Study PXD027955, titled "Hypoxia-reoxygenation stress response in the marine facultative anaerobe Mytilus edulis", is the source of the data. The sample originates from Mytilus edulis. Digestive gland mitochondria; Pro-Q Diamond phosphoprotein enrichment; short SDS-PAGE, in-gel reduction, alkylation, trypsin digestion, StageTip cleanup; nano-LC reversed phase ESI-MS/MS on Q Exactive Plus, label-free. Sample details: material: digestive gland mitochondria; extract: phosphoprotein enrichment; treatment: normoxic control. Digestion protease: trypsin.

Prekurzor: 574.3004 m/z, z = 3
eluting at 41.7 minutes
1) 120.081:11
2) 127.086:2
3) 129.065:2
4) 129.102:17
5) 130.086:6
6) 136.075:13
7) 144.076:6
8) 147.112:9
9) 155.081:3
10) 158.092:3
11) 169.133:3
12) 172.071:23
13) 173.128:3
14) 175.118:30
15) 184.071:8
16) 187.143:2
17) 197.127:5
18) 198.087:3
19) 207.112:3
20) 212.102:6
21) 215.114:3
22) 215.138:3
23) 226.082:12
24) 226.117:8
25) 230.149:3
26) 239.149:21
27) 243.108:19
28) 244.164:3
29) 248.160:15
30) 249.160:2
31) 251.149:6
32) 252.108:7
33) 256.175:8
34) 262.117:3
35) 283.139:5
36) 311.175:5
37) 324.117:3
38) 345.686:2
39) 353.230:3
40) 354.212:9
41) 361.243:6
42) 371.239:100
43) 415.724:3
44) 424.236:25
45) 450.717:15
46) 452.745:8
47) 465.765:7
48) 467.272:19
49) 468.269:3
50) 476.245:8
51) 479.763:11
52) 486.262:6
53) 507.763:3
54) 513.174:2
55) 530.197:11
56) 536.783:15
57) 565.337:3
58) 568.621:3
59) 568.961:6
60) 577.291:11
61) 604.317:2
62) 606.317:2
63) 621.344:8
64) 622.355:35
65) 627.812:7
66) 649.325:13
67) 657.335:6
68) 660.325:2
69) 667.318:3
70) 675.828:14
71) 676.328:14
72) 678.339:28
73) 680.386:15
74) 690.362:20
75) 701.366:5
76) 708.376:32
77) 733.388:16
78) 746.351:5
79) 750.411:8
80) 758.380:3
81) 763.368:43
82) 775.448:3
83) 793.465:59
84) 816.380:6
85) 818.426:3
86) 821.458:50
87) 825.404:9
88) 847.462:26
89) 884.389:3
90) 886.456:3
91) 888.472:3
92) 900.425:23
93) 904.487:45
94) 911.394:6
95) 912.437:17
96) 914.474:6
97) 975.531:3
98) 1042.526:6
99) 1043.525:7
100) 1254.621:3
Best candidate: VRPNPGSIHNYDPVR, probability 99%
Mods: none; Molecular formula: C75H117N25O22; Explained intensity: 55%; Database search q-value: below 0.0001; Stretches of unproven order: V1-R2, P5-G6, P13-V14
Fragment annotation:
y1	175.118
y3	371.239
y4	486.262
y5	649.325
y6	763.368
y7	900.425
y7(2+)	450.717
y11	1254.621
y11(2+)	627.812
b2	256.175
b3	353.230
b4	467.272
b6	621.344
b6(2+)	311.175
b7	708.376
b8	821.458
b9(2+)	479.763
b10(2+)	536.783
b12(2+)	675.828
y1-NH3	158.092
y3-NH3	354.212
b2-NH3	239.149
b2-NH3(2+)	120.081
b6-NH3	604.317
b7-H2O	690.362
b7-H2O(2+)	345.686
b12-NH3(2+)	667.318
a8	793.465
precursor-NH3(3+)	568.621
PG-CO internal	127.086
PG internal	155.081
PV-CO internal	169.133
PV internal	197.127
PN internal	212.102
IH internal	251.149
HN internal	252.108
HNYD internal	530.197
immonium Y	136.075
precursor-NH3(3+) isotope	568.961
b12(2+) isotope	676.328